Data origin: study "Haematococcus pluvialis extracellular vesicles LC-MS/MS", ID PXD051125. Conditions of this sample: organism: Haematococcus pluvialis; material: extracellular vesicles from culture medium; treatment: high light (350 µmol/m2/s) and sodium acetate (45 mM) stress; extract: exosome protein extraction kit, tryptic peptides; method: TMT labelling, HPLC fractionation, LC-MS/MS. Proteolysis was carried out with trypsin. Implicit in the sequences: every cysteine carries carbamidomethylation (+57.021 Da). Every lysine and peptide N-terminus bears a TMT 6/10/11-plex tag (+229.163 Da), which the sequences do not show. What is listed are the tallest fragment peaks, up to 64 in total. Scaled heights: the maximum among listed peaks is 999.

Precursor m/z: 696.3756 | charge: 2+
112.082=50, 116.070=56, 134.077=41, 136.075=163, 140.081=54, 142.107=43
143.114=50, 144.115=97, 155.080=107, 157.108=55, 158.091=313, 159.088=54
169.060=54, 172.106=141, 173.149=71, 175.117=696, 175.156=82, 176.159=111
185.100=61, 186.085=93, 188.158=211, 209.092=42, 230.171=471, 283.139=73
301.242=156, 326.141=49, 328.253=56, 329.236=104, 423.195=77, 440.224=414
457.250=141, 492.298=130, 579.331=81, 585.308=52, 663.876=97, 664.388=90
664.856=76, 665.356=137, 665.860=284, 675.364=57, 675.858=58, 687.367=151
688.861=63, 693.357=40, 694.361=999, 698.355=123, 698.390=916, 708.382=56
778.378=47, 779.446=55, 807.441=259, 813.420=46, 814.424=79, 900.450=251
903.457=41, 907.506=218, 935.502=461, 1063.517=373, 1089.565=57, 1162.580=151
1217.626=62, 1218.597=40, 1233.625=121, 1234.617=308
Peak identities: 175.12 [y1 +R], 457.25 [y4 +PGQ], 585.31 [y5 +Q], 698.39 [y6 +L], 813.42 [y7 +D], 900.45 [y8 +S], 1063.52 [y9 +Y], 329.24 [b1 +V], 492.30 [b2 +Y], 579.33 [b3 +S], 694.36 [b4 +D], 807.44 [b5 +L], 935.50 [b6 +Q], 1089.57 [b8 +PG], 1217.63 [b9 +Q], 157.11 [y1-H2O], 158.09 [y1-NH3], 440.22 [y4-NH3], 301.24 [a1], 779.45 [a5], 907.51 [a6], 687.37 [p-H2O 2+], 155.08 [int(PG)], 186.09 [int(GQ)], 283.14 [int(QPG)], 136.08 [imm. Y], 230.17 [intact tag]
First choice: VYSDLQPGQR (secure)
Precursor mass error: -3.0 ppm | Explained intensity: 68% | Backbone bonds with an ion: 8 of 9 | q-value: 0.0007 | Observed mass: 1390.737 Da